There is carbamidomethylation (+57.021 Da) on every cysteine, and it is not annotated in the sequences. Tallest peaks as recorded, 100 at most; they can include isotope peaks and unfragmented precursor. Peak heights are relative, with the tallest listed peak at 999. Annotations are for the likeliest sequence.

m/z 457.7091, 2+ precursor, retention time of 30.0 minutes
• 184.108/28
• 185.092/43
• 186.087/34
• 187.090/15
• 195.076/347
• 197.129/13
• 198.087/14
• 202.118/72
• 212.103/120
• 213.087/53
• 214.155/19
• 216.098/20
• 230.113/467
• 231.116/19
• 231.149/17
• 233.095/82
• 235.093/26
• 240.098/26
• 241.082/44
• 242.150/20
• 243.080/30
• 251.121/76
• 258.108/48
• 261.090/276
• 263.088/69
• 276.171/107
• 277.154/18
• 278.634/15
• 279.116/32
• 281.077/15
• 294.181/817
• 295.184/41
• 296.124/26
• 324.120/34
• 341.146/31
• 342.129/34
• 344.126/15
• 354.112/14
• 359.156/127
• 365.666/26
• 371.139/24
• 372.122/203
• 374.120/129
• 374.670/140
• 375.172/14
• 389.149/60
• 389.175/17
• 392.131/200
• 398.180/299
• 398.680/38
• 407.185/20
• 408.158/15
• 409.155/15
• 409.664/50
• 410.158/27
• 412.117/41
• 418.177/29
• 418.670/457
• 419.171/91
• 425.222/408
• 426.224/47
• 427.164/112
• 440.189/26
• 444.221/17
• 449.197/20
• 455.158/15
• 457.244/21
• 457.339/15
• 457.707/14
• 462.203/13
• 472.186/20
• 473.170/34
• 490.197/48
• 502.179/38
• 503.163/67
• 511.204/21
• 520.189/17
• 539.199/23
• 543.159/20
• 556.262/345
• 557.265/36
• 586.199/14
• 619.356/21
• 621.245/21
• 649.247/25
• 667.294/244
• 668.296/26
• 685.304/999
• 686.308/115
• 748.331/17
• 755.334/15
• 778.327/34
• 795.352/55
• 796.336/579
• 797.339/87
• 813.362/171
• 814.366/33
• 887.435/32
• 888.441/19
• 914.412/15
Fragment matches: y5 685.304, y2 294.181, y6-NH3 796.336, b2 230.113, y3 425.222, y4 556.262, y6-H2O++ 398.180, internal-EM 261.090, y5-H2O 667.294, internal-EMM 392.131, y6 813.362, internal-EMM-H2O 374.120, b3 359.156, b2-H2O 212.103, y5 isotope 686.308, y2-H2O 276.171, y6-NH3 isotope 797.339, internal-EM-CO 233.095, internal-MF-CO 251.121, a2 202.118, internal-MM 263.088, internal-QEM 389.149, y6-H2O 795.352, b2-NH3 213.087, b4 490.197, internal-QE 258.108, y3 isotope 426.224, y2 isotope 295.184, y6-H2O++ isotope 398.680, y4 isotope 557.265, b3-NH3 342.129, b4-NH3 473.170, y6 isotope 814.366, internal-MF 279.116, b3-H2O 341.146, internal-EM-H2O 243.080, internal-MMF 410.158, internal-QE-H2O 240.098, internal-MM-CO 235.093, y5-H2O isotope 668.296, internal-QEM-H2O 371.139, internal-EMMF 539.199, y6++ 407.185, parent-NH3++ 449.197, b4-H2O 472.186, b2 isotope 231.116, y2-NH3 277.154, internal-QEMM 520.189, parent 914.412, y4++ 278.634, parent++ 457.707, a4 462.203
Best hit: TQEMMFK
Match confidence: 99%
Formula: C39H63N9O12S2; Monoisotopic mass: 913.4038 Da; Backbone bonds with an ion: 5 of 6; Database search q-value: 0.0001; Source protein: Dihydrolipoamide acetyltransferase component of pyruvate dehydrogenase complex (CTHT_0009610, G0S0D3); Location: 274-280; Organism: Chaetomium thermophilum; Neutral mass: 913.404 Da

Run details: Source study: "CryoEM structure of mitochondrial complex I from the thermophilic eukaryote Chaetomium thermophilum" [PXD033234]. The sample was taken from Thermochaetoides thermophila. Conditions of this sample: material: purified mitochondrial complex I. enzyme=trypsin. Precursors were fragmented using HCD; instrument: Orbitrap Fusion Lumos.